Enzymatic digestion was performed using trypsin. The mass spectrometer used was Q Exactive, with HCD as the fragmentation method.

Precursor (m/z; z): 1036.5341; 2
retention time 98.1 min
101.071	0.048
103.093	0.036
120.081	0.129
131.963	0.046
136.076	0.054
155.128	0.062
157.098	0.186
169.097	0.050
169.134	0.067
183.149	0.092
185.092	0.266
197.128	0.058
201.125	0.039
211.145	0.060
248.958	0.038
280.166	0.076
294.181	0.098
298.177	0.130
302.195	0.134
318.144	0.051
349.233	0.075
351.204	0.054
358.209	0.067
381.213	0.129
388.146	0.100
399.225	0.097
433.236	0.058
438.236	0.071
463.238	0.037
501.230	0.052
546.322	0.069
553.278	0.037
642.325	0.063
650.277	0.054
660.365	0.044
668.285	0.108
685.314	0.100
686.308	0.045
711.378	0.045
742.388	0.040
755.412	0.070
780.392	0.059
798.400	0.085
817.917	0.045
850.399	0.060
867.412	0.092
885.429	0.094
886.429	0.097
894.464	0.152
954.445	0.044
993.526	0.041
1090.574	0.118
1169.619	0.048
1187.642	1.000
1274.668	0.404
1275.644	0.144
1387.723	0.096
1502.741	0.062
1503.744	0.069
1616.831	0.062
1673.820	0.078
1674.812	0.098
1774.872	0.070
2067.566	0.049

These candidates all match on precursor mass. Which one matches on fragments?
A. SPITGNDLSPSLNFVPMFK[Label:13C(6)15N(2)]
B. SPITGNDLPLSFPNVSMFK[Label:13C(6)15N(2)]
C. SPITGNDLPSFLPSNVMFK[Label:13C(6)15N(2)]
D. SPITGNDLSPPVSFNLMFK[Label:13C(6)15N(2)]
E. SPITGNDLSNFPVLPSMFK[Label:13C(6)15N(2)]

Option: D; peptide: SPITGNDLSPPVSFNLMFK[Label:13C(6)15N(2)]. Tally of matched b and y ions: 15 for A, 12 for B, 13 for C, 19 for D and 14 for E.

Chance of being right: 99%
Interpreted peaks: y1 (155.13); y2 (302.20); y3 (433.24); y4 (546.32); y5 (660.37); y7 (894.46); y8 (993.53); y9 (1090.57); y10 (1187.64); y11 (1274.67); y14 (1616.83); y15 (1673.82); y16 (1774.87); b2 (185.09); b3 (298.18); b4 (399.23); b7 (685.31); b8 (798.40); b9 (885.43); y10-H2O (1169.62); b3-H2O (280.17); b4-H2O (381.21); b5-H2O (438.24); b7-NH3 (668.29); b8-H2O (780.39); b9-H2O (867.41); a2 (157.10); PV-CO internal (169.13); PI-CO internal (183.15); PV internal (197.13); LS internal (201.13); PI internal (211.15); PPV internal (294.18); TGND internal (388.15); PPVSFN internal (642.33); imm. F (120.08); b9 13C (886.43); y15 13C (1674.81)